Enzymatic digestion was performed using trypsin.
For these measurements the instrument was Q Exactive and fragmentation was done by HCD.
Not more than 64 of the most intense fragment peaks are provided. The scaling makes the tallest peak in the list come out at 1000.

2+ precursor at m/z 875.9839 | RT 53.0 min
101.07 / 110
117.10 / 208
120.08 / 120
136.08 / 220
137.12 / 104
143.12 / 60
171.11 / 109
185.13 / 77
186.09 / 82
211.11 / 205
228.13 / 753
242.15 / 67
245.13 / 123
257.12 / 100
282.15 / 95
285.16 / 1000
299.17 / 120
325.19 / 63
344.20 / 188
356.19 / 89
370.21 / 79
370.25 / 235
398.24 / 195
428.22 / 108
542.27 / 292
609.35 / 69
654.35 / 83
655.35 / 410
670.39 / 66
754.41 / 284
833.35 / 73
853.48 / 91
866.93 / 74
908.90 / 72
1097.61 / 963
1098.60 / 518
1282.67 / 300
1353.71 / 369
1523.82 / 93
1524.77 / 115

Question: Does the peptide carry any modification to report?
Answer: Yes. To be listed: a heavy SILAC label on K17.

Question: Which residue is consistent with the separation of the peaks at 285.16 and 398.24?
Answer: The gap comes to 113.08. The residue that fits is leucine or isoleucine (L/I), residue mass 113.08.

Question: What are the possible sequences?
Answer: VQGIAGQPFVVLNSGEK[+8.0142] [firm, 99%]

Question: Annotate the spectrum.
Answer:
428.22 y4
542.27 y5
655.35 y6
754.41 y7
853.48 y8
1097.61 y10
1353.71 y13
1523.82 y15
228.13 b2
285.16 b3
398.24 b4
654.35 b7
137.12 y1-H2O
211.11 b2-NH3
370.25 a4
143.12 int GI-CO
171.11 int GI
185.13 int IA
186.09 int QG
242.15 int GIA
245.13 int PF
257.12 int AGQ
299.17 int QGI
344.20 int PFV
670.39 int PFVVLN
101.07 Q immonium
120.08 F immonium

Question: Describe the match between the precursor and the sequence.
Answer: The calculated m/z comes out at 875.9825, for an error of +1.6 ppm.